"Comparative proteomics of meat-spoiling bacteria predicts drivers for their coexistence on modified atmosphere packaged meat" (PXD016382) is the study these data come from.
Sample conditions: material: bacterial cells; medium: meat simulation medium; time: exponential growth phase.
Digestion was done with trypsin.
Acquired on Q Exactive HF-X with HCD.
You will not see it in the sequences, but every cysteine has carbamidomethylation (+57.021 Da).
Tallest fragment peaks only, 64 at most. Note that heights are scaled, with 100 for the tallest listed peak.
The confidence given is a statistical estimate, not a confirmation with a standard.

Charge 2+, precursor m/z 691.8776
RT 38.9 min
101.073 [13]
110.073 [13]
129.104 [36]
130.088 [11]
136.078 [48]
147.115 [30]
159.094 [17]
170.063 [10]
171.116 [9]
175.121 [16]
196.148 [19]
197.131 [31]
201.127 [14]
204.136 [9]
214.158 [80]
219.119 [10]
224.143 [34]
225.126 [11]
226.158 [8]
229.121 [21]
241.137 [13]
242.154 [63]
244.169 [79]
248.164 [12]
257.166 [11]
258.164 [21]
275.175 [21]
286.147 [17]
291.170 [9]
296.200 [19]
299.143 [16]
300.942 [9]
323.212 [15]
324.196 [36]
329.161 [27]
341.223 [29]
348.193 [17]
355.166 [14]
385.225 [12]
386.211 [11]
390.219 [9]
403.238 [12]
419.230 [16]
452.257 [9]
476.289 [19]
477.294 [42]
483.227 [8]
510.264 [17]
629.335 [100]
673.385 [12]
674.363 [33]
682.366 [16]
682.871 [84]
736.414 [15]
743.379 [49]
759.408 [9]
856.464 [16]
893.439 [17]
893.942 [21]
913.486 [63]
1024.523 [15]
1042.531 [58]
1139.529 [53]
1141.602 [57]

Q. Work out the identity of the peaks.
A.
147.115 y1 +K
275.175 y2 +Q
403.238 y3 +Q
629.335 y5 +PE
743.379 y6 +N
856.464 y7 +L
913.486 y8 +G
1042.531 y9 +E
1141.602 y10 +V
242.154 b2 +QL
341.223 b3 +V
129.104 y1-18
130.088 y1-17
257.166 y2-18
385.225 y3-18
386.211 y3-17
1024.523 y9-18
224.143 b2-18
225.126 b2-17
323.212 b3-18
324.196 b3-17
452.257 b4-18
510.264 b5-17
736.414 b7-18
101.073 a1
214.158 a2
682.871 precursor-18^2+
171.116 GL internal
201.127 VE-28 internal
229.121 VE internal
355.166 PEQ internal
483.227 PEQQ internal

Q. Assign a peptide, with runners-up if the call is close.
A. QLVEGLNPEQQK
Conf.: almost certain

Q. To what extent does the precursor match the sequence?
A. The expected m/z is 691.8673, making the error +14.8 ppm.

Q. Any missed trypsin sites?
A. None were missed.